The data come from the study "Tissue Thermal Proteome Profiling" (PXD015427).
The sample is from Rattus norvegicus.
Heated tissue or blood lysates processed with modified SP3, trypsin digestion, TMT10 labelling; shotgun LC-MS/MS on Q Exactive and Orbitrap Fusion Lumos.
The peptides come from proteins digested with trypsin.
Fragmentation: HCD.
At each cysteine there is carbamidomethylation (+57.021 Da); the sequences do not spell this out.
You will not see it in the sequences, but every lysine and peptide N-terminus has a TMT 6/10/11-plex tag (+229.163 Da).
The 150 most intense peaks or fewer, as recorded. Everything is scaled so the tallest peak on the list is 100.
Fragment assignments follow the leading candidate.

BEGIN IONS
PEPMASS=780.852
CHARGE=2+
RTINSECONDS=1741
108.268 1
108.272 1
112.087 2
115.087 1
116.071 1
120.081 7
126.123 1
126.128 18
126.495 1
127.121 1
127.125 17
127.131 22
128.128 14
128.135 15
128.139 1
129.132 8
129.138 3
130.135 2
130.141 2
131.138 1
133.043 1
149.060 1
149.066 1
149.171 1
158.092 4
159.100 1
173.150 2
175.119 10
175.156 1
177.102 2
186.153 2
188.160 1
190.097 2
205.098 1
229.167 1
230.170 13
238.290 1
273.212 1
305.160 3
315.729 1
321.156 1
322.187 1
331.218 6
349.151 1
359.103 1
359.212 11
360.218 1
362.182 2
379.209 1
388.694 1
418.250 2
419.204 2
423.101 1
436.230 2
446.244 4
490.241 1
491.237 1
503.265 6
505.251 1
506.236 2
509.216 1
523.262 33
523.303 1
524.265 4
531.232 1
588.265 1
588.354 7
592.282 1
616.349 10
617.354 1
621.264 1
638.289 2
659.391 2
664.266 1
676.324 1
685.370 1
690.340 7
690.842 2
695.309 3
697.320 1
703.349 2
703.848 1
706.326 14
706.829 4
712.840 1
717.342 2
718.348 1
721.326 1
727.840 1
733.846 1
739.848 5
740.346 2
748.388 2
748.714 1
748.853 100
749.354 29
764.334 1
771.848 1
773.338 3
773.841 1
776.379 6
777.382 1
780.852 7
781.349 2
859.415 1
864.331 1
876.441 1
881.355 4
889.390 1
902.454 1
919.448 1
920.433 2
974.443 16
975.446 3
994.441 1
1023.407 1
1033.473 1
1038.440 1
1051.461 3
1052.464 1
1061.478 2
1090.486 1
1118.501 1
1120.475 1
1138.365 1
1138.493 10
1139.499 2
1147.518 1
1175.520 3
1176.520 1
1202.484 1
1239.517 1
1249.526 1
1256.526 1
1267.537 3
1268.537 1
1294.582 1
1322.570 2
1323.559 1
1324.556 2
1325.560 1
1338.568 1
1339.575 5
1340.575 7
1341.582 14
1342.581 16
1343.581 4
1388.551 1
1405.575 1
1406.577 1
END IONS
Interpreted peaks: y1 +R at 175.119, y2 +F at 322.187, y3 +G at 379.209, y4 +G at 436.230, y5 +S at 523.262, y6 +D at 638.289, y11 at 1202.484, b1 +E at 359.212, b2 +S at 446.244, b3 +G at 503.265, b4 +I at 616.349, b5 +C at 776.379, b7 +M[Oxidation]D at 1038.440, b10 +SGG at 1239.517, y1-NH3 at 158.092, y2-NH3 at 305.160, y3-NH3 at 362.182, y4-NH3 at 419.204, y5-H2O at 505.251, y5-NH3 at 506.236, y6-NH3 at 621.264, y7-CH4SO at 721.326, y8-CH4SO at 881.355, y9-CH4SO at 994.441, y10-CH4SO at 1051.461, y11-CH4SO at 1138.493, b6-CH4SO at 859.415, b7-CH4SO at 974.443, b8-CH4SO at 1061.478, b9-CH4SO at 1118.501, b10-CH4SO at 1175.520, a1 at 331.218, a2 at 418.250, a4 at 588.354, a5 at 748.388, precursor-CH4SO++ at 748.853, precursor-H2O++ at 771.848, precursor++ at 780.852, internal SGGF at 349.151, internal CM[Oxidation]D at 423.101, imm(R-NH3) at 112.087, imm(F) at 120.081, imm(C(cam)) at 133.043, tag ion at 230.170, reporter at 126.123, reporter at 126.128, reporter at 127.121, reporter at 127.125, reporter at 127.131, reporter at 128.128, reporter at 128.135, reporter at 128.139, reporter at 129.132, reporter at 129.138, reporter at 130.135, reporter at 130.141, reporter at 131.138, b1 13C at 360.218, y5 13C at 524.265, b4 13C at 617.354, precursor-CH4SO++ 13C at 749.354, b5 13C at 777.382, precursor++ 13C at 781.349, b7-CH4SO 13C at 975.446, y10-CH4SO 13C at 1052.464, y11-CH4SO 13C at 1139.499, b10-CH4SO 13C at 1176.520
Potential peptides:
* ESGICM[Oxidation]DSGGFR (confidence 0.99)
Molecular formula: C60[13C]4H102N17[15N]O23S2; Monoisotopic mass: 1559.6911 Da; Share of listed intensity explained: 75%; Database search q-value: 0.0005; Measured neutral mass: 1559.689 Da; Order not shown by the fragments: none